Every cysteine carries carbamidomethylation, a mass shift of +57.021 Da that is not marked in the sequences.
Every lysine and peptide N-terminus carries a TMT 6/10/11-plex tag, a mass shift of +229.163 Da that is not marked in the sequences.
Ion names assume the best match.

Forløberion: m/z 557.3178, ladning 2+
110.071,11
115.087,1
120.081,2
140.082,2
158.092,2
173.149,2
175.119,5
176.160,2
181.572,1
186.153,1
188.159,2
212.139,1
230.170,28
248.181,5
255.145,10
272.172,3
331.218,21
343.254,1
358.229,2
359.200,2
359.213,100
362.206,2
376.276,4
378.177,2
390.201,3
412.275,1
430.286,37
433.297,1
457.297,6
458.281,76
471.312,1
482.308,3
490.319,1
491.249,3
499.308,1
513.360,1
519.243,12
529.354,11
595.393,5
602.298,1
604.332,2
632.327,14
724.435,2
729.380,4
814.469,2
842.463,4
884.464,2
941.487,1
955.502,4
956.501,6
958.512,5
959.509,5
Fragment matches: 158.092 = y1-NH3 | 175.119 = y1 | 230.170 = whole tag | 255.145 = y2-NH3 | 272.172 = y2 | 362.206 = a1 | 390.201 = b1 | 482.308 = y4 | 491.249 = a2 | 519.243 = b2 | 595.393 = y5 | 604.332 = a3 | 632.327 = b3 | 724.435 = y6 | 729.380 = b4 | 814.469 = a5 | 842.463 = b5
Interpretation: CELPLPR, 0.99
Mods: only the fixed ones
Precursor mass error: -0.4 ppm
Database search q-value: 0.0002
Protein: RalBP1-associated Eps domain-containing protein 2 (Reps2, Q80XA6)
Neutral mass: 1112.621 Da
Stretches of unproven order: none

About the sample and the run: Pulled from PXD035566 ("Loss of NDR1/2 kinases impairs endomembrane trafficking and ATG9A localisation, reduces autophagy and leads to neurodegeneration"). Sample source (organism): Mus musculus. Sample conditions: strain: C57BL/6J background; material: hippocampus; time: postnatal day 20; extract: total proteome (phospho-enrichment flow-through), high-pH reversed-phase fraction; tmt mix: 5 control and 5 Ndr1/2 double knockout hippocampi; fraction: high-pH fraction 4. The digestion used trypsin. For these measurements the instrument was Orbitrap Eclipse and fragmentation was done by HCD.